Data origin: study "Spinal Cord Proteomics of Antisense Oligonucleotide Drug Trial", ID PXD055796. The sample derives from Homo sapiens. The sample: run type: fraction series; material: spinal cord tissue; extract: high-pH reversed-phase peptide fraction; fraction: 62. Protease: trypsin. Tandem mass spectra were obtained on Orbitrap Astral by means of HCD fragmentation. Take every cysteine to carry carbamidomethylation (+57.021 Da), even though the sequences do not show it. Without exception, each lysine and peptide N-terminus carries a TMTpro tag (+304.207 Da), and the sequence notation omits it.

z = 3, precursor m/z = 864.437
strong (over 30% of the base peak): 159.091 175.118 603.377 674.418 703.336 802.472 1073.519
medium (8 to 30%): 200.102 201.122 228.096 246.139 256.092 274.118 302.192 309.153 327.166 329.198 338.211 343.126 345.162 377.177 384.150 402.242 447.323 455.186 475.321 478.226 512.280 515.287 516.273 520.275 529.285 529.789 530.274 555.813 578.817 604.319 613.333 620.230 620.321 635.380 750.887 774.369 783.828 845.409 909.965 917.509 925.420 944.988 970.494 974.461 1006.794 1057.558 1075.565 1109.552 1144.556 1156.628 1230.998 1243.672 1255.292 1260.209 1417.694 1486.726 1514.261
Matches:
#1 GLQAQDGTVSWAVEAAPQTSDR: 99%
Mods: only the fixed ones
Calculated mass: 2590.2948 Da
Backbone bonds with an ion: 14 of 21
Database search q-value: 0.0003
Protein match: NAC-alpha domain-containing protein 1 (NACAD, O15069)
Species: Homo sapiens
Neutral mass: 2590.289 Da
Residues whose order the peaks leave open: G1-L2, D6-T8, V9-W11, P17-Q18, S20-D21
Peaks accounted for:
159.091: Imm-W
175.118: y1
200.102: internal QA
201.122: internal TV
274.118: internal SW
309.153: internal PQT-H2O
327.166: internal PQT
377.177: y3
447.323: a2
475.321: b2
478.226: y4
603.377: b3
674.418: b4
703.336: y6
774.369: y7
802.472: b5
845.409: y8
974.461: y9
1057.558: b8-H2O
1073.519: y10
1075.565: b8
1144.556: y11
1156.628: b9-H2O